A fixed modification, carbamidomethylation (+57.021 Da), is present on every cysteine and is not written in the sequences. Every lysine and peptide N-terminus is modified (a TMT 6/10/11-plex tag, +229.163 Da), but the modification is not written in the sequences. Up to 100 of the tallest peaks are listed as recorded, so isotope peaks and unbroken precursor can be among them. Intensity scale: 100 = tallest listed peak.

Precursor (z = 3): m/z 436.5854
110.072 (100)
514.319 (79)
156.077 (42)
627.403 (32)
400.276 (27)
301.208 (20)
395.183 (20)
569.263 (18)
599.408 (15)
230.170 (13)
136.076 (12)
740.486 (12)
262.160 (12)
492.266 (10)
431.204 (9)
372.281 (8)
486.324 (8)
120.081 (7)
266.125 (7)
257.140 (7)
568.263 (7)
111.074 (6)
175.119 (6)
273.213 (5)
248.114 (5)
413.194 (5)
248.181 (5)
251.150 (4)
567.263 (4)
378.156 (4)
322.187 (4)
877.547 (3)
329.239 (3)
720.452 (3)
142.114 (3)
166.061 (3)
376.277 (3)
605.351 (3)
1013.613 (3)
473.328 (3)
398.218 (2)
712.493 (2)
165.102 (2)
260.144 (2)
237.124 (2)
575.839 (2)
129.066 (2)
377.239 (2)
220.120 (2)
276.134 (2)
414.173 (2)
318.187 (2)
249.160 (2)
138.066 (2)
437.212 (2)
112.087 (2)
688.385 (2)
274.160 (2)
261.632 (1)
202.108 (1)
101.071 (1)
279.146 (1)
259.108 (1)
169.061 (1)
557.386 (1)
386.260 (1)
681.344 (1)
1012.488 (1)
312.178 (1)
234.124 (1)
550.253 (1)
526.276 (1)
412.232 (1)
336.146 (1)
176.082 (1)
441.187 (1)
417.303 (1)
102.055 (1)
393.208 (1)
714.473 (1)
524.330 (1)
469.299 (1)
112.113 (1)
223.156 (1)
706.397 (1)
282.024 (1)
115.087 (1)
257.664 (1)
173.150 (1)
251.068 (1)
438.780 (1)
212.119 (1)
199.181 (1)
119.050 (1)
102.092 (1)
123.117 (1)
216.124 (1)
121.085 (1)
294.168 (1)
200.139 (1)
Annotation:
156.077 y1 +H
431.204 y3 +FQ
568.263 y4 +H
681.344 y5 +I
301.208 b1 +A
400.276 b2 +V
514.319 b3 +N
627.403 b4 +L
740.486 b5 +I
877.547 b6 +H
138.066 y1-H2O
266.125 y2-H2O
413.194 y3-H2O
414.173 y3-NH3
550.253 y4-H2O
273.213 a1
372.281 a2
486.324 a3
599.408 a4
712.493 a5
223.156 internal IH-CO
251.150 internal IH
276.134 internal FQ
398.218 internal IHF
526.276 internal IHFQ
101.071 Q immonium
110.072 H immonium
120.081 F immonium
230.170 tag ion
111.074 H immonium iso1
121.085 F immonium iso1
Matches: {"AVNLIHFQH": "very high"}
Modified residues: only the fixed ones
Molecular formula: C58[13C]4H95N16[15N]O14
Theoretical neutral mass: 1306.7349 Da
Matched intensity: 70%
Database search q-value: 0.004
Observed mass: 1306.734 Da
Cleavage: one end was not made by the enzyme
Order not fixed by the main ion series: F7-Q8

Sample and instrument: Species of origin: Staphylococcus aureus. Experimental condition: tmt mix: ticagrelor doses and temperatures (2D thermal proteome profiling). enzyme=trypsin. Tandem mass spectra were obtained on Q Exactive.